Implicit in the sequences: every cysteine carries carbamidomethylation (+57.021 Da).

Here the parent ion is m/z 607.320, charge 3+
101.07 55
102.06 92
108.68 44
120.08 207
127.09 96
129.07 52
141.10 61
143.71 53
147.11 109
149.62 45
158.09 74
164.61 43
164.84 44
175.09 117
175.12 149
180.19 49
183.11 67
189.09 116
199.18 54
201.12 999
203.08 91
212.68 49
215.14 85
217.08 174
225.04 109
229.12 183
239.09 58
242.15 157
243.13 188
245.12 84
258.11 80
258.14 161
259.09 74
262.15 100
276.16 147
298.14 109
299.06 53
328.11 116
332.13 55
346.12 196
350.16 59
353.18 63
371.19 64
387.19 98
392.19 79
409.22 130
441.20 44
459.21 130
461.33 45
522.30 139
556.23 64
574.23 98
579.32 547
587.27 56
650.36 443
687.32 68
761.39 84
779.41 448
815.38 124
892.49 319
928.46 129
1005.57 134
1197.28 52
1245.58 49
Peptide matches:
1. DLSEELQILEAGLFSR: secure
PTMs: none; Elemental formula: C80H130N20O28; Calculated mass: 1818.9363 Da; Matched intensity: 77%; Taxon: Escherichia coli; Residues the ladder does not order: D1-L2, S3-E5
Fragment ions:
101.07 55 immonium Q
102.06 92 immonium E
108.68 44 ?
120.08 207 immonium F
127.09 96 ?
129.07 52 int. AG
141.10 61 ?
143.71 53 ?
147.11 109 ?
149.62 45 ?
158.09 74 y1-NH3+
164.61 43 ?
164.84 44 ?
175.09 117 ?
175.12 149 y1+
180.19 49 ?
183.11 67 ?
189.09 116 int. SE-CO
199.18 54 ?
201.12 999 a2+
203.08 91 ?
212.68 49 ?
215.14 85 int. EL-CO
217.08 174 int. SE
225.04 109 ?
229.12 183 b2+
239.09 58 ?
242.15 157 int. LQ
243.13 188 int. EL
245.12 84 y2-NH3+
258.11 80 int. EAG
258.14 161 ?
259.09 74 int. EE
262.15 100 y2+
276.16 147 ?
298.14 109 b3-H2O+
299.06 53 ?
328.11 116 int. SEE-H2O
332.13 55 ?
346.12 196 int. SEE
350.16 59 ?
353.18 63 int. ELQ-H2O
371.19 64 int. ELQ
387.19 98 ?
392.19 79 y3-NH3+
409.22 130 y3+
441.20 44 ?
459.21 130 int. LSEE
461.33 45 ?
522.30 139 y4+
556.23 64 b5-H2O+
574.23 98 b5+
579.32 547 y5+
587.27 56 ?
650.36 443 y6+
687.32 68 b6+
761.39 84 y7-H2O+
779.41 448 y7+
815.38 124 b7+
892.49 319 y8+
928.46 129 b8+
1005.57 134 y9+
1197.28 52 ?
1245.58 49 ?

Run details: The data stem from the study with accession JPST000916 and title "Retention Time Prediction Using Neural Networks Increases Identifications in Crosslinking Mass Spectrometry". The sample was taken from Escherichia coli. Sample details: strain: K-12 BW25113; material: cell lysate (soluble high molecular weight proteome); treatment: crosslinked with disuccinimidyl suberate; extract: SEC fractions pooled, SCX and hSAX fractionation; fraction: SCX 18, hSAX 10. Digest: trypsin. Mass spectrometer used: Q Exactive.